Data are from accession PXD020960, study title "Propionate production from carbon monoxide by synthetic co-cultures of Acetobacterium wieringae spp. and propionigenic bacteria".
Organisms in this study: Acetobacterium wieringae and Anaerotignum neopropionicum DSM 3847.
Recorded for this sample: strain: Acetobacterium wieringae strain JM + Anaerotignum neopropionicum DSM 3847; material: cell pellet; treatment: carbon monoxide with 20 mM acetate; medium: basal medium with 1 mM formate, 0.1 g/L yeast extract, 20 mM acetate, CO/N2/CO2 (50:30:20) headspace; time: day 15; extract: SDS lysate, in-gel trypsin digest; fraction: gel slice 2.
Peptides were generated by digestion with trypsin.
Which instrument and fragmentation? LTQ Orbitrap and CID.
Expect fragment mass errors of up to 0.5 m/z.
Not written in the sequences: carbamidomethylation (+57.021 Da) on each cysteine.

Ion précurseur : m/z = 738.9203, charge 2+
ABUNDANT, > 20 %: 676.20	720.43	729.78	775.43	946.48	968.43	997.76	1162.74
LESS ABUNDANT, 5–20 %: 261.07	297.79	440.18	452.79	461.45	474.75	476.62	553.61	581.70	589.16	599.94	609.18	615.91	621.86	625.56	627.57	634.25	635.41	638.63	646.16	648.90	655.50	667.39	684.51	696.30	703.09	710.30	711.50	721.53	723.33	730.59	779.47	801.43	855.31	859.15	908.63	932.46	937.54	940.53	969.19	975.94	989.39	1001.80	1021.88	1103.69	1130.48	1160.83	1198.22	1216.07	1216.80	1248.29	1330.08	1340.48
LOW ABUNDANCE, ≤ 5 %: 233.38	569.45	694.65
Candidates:
1. FILNTIVAEELSK: confident, 99%
Modified residues: none
Precursor error: +1.7 ppm
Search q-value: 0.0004
Taxon: Anaerotignum neopropionicum
Order not shown by the fragments: F1-I2, L3-N4, A8-E10, L11-K13
Identified fragments: y6 (676.20) | y7 (775.43) | y9 (989.39) | b2 (261.07) | b5 (589.16) | b7 (801.43) | b10 (1130.48) | y11-H2O(2+) (599.94) | b8-NH3 (855.31) | p-H2O(2+) (729.78)